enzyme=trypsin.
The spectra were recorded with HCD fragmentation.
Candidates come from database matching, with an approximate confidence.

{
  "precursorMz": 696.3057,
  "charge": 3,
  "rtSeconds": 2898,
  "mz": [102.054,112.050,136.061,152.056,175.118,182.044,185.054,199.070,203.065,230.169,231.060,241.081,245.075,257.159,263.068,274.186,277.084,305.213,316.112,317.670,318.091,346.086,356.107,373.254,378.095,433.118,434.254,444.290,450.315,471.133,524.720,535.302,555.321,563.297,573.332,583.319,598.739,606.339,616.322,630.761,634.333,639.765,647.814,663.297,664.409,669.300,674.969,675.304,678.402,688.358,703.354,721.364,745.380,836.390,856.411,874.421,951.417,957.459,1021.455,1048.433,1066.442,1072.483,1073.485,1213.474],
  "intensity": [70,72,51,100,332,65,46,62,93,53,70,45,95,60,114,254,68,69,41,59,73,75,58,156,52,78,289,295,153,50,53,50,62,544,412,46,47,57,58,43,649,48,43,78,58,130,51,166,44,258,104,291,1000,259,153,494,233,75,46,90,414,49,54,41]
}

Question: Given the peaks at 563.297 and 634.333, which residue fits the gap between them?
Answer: Between the peaks lies a gap of 71.036, matching alanine (A), for which the residue mass is 71.037.

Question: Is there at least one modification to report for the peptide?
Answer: Yes, namely a TMTpro tag on the N-terminus and oxidation on M8.

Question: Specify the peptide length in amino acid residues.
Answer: 16 residues long.

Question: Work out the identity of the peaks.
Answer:
mz,ion
175.118,y1 +R
274.186,y2 +V
373.254,y3 +V
444.290,y4 +A
573.332,y5 +E
688.358,y6 +D
745.380,y7 +G
874.421,y8 +E
1021.455,y9 +M[Oxidation]
434.254,b1 +[TMTpro]-E
563.297,b2 +E
634.333,b3 +A
721.364,b4 +S
836.390,b5 +D
951.417,b6 +D
1066.442,b7 +D
1213.474,b8 +M[Oxidation]
257.159,y2-NH3
555.321,y5-H2O
856.411,y8-H2O
957.459,y9-CH4SO
1072.483,y10-CH4SO
616.322,b3-H2O
703.354,b4-H2O
1048.433,b7-H2O
535.302,a2
606.339,a3
674.969,prec-CH4SO+++
185.054,int(SD-H2O)
203.065,int(SD)
231.060,int(DD)
245.075,int(DE)
263.068,int(DM[Oxidation])
277.084,int(M[Oxidation]E)
316.112,int(DEA)
318.091,int(SDD)
346.086,int(DDD)
378.095,int(DDM[Oxidation])
433.118,int(SDDD)
102.054,immonium E
305.213,intact tag
1073.485,y10-CH4SO isotope

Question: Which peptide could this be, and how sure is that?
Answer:
1. [TMTpro]-EEASDDDM[Oxidation]EGDEAVVR, 99%

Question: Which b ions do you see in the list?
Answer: b1, b2, b3, b4, b5, b6, b7 and b8.

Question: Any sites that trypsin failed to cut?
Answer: Zero missed sites.

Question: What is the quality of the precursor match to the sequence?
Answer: The theoretical m/z is 696.3062, which gives an error of -0.8 ppm.